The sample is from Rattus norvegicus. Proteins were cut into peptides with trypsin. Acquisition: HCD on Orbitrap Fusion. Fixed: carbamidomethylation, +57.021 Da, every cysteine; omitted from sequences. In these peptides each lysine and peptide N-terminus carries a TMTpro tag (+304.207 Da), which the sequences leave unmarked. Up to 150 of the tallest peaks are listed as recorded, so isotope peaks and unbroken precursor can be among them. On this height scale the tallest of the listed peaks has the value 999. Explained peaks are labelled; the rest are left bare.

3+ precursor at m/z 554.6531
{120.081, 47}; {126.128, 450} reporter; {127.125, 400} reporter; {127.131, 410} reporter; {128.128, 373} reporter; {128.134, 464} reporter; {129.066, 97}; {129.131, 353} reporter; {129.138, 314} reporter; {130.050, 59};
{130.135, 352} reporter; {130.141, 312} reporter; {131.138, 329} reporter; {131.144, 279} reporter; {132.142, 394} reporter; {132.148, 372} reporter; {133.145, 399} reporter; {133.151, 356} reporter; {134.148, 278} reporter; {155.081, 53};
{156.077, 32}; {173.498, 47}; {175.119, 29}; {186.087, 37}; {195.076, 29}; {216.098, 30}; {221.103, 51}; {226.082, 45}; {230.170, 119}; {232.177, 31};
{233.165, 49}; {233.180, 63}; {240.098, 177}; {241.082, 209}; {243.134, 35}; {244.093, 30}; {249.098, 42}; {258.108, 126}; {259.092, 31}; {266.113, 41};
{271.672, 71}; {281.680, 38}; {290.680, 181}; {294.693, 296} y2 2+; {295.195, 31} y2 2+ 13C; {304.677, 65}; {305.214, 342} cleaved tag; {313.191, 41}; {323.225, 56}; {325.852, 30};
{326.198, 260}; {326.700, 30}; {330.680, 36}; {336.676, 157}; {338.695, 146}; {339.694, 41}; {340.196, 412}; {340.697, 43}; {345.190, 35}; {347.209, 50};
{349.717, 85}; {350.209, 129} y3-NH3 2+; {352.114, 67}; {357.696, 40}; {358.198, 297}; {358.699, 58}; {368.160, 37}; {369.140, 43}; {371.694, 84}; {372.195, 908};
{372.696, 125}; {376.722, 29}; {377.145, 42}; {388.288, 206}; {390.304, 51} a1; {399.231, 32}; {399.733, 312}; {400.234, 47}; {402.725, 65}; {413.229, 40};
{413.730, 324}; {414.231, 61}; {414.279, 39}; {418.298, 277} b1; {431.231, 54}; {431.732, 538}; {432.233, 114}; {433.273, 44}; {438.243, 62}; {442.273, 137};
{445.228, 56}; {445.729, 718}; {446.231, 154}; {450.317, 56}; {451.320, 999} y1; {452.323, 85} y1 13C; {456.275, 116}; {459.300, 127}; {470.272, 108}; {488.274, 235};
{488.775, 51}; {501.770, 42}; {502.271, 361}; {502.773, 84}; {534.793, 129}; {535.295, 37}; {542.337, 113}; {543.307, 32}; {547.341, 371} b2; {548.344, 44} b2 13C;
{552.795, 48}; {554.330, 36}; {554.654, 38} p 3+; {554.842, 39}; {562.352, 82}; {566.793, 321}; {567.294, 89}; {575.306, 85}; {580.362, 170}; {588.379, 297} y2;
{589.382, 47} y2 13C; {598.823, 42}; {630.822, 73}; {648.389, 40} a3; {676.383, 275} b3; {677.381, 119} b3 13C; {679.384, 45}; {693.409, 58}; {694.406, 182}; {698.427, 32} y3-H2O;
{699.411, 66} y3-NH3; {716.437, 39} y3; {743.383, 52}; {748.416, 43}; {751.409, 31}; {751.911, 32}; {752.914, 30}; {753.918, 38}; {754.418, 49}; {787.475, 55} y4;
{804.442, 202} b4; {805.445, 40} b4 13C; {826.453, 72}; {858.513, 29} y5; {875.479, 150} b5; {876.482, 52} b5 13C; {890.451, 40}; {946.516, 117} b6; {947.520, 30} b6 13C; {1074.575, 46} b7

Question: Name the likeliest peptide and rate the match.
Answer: LEEQAAQHK
Confidence in the match: 99%
Close rivals: none found

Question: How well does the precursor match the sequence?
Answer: By calculation the m/z is 554.6537, which means an error of -1.1 ppm.

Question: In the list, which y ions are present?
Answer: y1, y2, y3, y4 and y5.

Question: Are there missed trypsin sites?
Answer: Zero.